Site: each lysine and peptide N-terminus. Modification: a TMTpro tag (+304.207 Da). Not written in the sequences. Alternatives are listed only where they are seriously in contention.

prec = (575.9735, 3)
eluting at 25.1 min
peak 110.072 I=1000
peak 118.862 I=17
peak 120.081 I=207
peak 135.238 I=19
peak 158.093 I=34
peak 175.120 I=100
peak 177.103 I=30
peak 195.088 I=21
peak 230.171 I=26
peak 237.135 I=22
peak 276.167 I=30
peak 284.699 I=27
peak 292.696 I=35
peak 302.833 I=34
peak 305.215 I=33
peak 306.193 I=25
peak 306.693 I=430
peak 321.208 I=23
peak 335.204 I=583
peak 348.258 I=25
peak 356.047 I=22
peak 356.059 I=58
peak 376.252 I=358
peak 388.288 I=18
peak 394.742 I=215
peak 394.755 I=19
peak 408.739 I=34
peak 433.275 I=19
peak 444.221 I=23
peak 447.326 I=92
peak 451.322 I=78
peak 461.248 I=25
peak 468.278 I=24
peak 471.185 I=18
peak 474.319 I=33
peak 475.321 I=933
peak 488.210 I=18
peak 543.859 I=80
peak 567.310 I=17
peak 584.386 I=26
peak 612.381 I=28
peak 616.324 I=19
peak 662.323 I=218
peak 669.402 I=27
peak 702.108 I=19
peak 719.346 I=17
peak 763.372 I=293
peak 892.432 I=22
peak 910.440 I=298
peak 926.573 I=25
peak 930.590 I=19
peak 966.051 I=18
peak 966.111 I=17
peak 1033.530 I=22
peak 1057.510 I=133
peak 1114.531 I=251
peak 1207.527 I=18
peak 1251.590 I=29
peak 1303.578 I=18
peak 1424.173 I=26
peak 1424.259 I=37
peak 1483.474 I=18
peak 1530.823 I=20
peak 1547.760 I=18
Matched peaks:
175.120  y1 +R
276.167  y2 +T
461.248  y4 +NA
662.323  y6 +SN
763.372  y7 +T
910.440  y8 +F
1057.510  y9 +F
1114.531  y10 +G
1251.590  y11 +H
376.252  b1 +A
475.321  b2 +V
612.381  b3 +H
306.693  b3++
669.402  b4 +G
335.204  b4++
408.739  b5++ +F
158.093  y1-NH3
444.221  y4-NH3
892.432  y8-H2O
567.310  b8-H2O++
348.258  a1
447.326  a2
584.386  a3
195.088  int HG
237.135  int VH
110.072  imm. H
120.081  imm. F
305.215  intact tag
Assignment: AVHGFFTSNNATR (near certain)
Mass error: +3.9 ppm | Intensity explained: 82% | Backbone bonds with an ion: 10 of 12 | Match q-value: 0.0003 | From protein: 26S proteasome non-ATPase regulatory subunit 3 (Psmd3, P14685) | Position in protein: 112-124

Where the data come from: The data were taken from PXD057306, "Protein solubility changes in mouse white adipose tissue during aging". The sample was prepared from Mus musculus. Sample details: run type: fraction series; material: white adipose tissue; fraction: basic pH reverse phase fraction 40. Cleavage enzyme: trypsin. Spectra were recorded on Q Exactive HF using HCD fragmentation.